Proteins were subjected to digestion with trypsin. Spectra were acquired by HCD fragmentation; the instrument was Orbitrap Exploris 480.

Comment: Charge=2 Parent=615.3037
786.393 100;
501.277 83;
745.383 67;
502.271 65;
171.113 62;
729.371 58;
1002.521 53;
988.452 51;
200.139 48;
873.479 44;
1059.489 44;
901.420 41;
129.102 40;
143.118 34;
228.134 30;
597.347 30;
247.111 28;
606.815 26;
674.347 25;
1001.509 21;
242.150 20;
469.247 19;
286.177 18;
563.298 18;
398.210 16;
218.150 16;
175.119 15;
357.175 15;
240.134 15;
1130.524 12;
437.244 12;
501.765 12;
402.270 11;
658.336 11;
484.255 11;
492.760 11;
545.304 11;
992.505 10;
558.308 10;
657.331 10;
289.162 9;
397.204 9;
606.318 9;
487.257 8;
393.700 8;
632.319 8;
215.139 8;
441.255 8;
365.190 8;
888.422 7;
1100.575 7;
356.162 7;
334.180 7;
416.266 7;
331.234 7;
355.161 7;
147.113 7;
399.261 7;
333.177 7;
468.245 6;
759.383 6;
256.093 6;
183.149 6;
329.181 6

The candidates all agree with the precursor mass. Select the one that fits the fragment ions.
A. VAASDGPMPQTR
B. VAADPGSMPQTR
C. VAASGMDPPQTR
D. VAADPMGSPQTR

Choice A, VAASDGPMPQTR.

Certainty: very high
Peaks accounted for: 175.119 y1 +R; 501.277 y4 +PQT; 632.319 y5 +M; 729.371 y6 +P; 365.190 y6²⁺; 786.393 y7 +G; 393.700 y7²⁺; 901.420 y8 +D; 988.452 y9 +S; 1059.489 y10 +A; 1130.524 y11 +A; 171.113 b2 +VA; 242.150 b3 +A; 329.181 b4 +S; 484.255 y4-NH3; 143.118 a2